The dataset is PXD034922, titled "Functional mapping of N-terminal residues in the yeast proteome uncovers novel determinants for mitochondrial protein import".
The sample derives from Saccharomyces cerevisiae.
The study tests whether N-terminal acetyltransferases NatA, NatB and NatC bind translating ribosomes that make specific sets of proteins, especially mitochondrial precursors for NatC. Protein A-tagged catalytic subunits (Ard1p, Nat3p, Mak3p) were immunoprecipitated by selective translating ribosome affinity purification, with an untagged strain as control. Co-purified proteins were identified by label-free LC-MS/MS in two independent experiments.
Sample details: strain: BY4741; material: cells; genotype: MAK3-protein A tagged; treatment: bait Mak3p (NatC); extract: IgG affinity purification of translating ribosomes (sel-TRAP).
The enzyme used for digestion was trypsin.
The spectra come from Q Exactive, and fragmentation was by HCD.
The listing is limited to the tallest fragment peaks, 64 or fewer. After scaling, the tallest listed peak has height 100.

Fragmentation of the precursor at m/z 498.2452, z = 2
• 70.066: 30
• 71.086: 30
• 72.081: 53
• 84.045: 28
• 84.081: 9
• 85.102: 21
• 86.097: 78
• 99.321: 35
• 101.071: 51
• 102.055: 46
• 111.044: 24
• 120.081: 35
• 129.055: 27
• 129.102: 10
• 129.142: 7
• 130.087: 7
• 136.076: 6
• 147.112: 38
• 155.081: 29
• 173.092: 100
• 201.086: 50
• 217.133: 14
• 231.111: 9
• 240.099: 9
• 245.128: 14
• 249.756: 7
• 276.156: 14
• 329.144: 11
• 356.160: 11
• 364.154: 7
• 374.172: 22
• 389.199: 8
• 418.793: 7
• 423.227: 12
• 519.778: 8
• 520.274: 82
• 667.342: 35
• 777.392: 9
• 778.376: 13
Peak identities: 173.092: a2, 520.274: y4, 101.071: immonium Q, 201.086: b2, 102.055: immonium E, 147.112: y1, 120.081: immonium F, 667.342: y5, 70.066: immonium P, 84.045: immonium E-H2O, 374.172: internal PFE, 245.128: internal FP, 276.156: y2, 217.133: internal FP-CO, 778.376: y6-NH3, 423.227: y3, 329.144: b3, 356.160: internal PFE-H2O, 129.102: y1-H2O, 84.081: immonium K-NH3, 777.392: y6-H2O, 389.199: y6-H2O^2, 130.087: y1-NH3
First choice: AEQFPFEK
ID confidence: 0.99
Modified residues: none; Elemental formula: C47H66N10O14; Error: -0.2 ppm; Matched intensity: 65%; Organism: Saccharomyces cerevisiae; Precursor neutral mass: 994.476 Da; Termini: one end was not made by the enzyme